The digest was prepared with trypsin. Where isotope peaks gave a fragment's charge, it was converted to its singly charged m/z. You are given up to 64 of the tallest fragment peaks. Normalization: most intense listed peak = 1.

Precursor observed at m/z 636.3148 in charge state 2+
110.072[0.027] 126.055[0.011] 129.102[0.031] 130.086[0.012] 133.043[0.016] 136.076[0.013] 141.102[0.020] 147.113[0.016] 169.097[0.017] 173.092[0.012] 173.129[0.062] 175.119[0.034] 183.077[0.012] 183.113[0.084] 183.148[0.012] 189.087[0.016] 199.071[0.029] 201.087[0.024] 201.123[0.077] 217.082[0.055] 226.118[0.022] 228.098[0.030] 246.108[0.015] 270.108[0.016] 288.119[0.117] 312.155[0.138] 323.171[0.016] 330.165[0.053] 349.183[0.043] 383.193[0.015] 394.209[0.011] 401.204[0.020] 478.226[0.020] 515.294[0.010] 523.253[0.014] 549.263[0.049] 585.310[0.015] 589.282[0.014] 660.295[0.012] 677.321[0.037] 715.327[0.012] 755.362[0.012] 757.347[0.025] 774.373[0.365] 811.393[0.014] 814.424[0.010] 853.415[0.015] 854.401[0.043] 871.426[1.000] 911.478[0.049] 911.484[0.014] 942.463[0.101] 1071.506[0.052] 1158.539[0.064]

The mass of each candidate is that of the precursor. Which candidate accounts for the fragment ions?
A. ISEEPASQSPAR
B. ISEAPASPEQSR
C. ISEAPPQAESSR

The answer is C. Matched fragment ions of the b and y series: 7 for A, 9 for B and 13 for C.

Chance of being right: 0.99
Matched peaks: 141.102: int AP-CO, 169.097: int AP, 173.092: int EA-CO, 173.129: a_2, 175.119: y_1, 183.077: int EA-H2O, 183.113: b_2-H2O, 189.087: int SE-CO, 199.071: int SE-H2O, 201.087: int EA, 201.123: b_2, 217.082: int SE, 226.118: int PQ, 270.108: int SEA-H2O, 288.119: int SEA, 312.155: b_3-H2O, 323.171: int PPQ, 330.165: b_3, 349.183: y_3, 383.193: b_4-H2O, 394.209: int APPQ, 401.204: b_4, 478.226: y_4, 523.253: int PPQAE, 549.263: y_5, 660.295: y_6-NH3, 677.321: y_6, 757.347: y_7-NH3, 774.373: y_7, 853.415: y_8-H2O, 854.401: y_8-NH3, 871.426: y_8, 942.463: y_9, 1071.506: y_10, 1158.539: y_11